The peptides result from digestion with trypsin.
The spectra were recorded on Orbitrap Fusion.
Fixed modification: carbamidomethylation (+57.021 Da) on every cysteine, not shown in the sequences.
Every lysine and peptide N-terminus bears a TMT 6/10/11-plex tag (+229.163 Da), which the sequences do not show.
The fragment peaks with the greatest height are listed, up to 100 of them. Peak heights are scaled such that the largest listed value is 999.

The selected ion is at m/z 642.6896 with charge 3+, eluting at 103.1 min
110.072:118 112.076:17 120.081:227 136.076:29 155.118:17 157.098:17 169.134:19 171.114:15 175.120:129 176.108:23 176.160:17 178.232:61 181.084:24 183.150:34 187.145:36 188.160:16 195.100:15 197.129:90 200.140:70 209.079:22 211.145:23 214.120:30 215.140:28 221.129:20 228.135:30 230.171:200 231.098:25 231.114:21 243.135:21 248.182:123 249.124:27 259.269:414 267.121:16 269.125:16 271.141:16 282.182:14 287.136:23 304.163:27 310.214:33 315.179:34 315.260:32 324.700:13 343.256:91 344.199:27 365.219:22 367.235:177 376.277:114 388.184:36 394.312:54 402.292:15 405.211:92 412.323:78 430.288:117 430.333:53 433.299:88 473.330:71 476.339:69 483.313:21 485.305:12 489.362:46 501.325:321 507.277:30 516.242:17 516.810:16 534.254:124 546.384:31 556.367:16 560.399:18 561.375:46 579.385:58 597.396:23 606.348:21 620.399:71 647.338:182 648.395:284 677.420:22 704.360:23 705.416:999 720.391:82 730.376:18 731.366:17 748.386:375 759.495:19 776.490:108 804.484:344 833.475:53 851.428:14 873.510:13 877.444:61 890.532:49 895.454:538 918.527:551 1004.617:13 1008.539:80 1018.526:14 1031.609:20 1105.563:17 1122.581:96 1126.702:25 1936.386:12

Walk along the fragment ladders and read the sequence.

The neutral mass of the precursor (m/z 642.6896, 3+) is 1925.047 Da.

y series read C-terminus first; origin at water plus a proton (19.018):
y1 175.120: +156.102 = R
y2 304.163: +129.043 = E
y3 405.211: +101.048 = T
y4 534.254: +129.043 = E
y5 647.338: +113.084 = L/I
y6 748.386: +101.048 = T
y7 895.454: +147.068 = F
y8 1008.539: +113.085 = L/I
y9 1122.581: +114.042 = N
Delta (MH+ - last y): 803.47 = a gap that this step does not resolve

In the b series, reading runs from the N-terminus and begins at a proton (1.007):
b1 343.256: +342.249 = L/I with the terminal +229.16
b2 430.288: +87.032 = S
b3 501.325: +71.037 = A
b4 648.395: +147.070 = F
b5 705.416: +57.021 = G
b6 804.484: +99.068 = V
b7 918.527: +114.043 = N
b8 1031.609: +113.082 = L/I

Matched to LSAFGVNIFTLETER, 1925.046 Da calc. Telling L from I takes more than these masses.

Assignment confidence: 99%
Labelled peaks:
120.081 Imm-F
157.098 internal GV
175.120 y(1)
187.145 internal TL-CO
197.129 internal TL-H2O
200.140 internal NI-CO
214.120 internal VN
215.140 internal TL
221.129 internal FT-CO
228.135 internal NI
230.171 tag ion
231.098 internal ET
231.114 internal FT-H2O
243.135 internal LE
249.124 internal FT
271.141 internal GVN
287.136 y(2)-NH3
304.163 y(2)
315.260 a(1)
343.256 b(1)
388.184 y(3)-NH3
402.292 a(2)
405.211 y(3)
430.288 b(2)
473.330 a(3)
483.313 b(3)-H2O
501.325 b(3)
516.242 y(4)-H2O
534.254 y(4)
620.399 a(4)
647.338 y(5)
648.395 b(4)
677.420 a(5)
705.416 b(5)
730.376 y(6)-H2O
731.366 y(6)-NH3
748.386 y(6)
776.490 a(6)
804.484 b(6)
877.444 y(7)-H2O
890.532 a(7)
895.454 y(7)
918.527 b(7)
1008.539 y(8)
1031.609 b(8)
1105.563 y(9)-NH3
1122.581 y(9)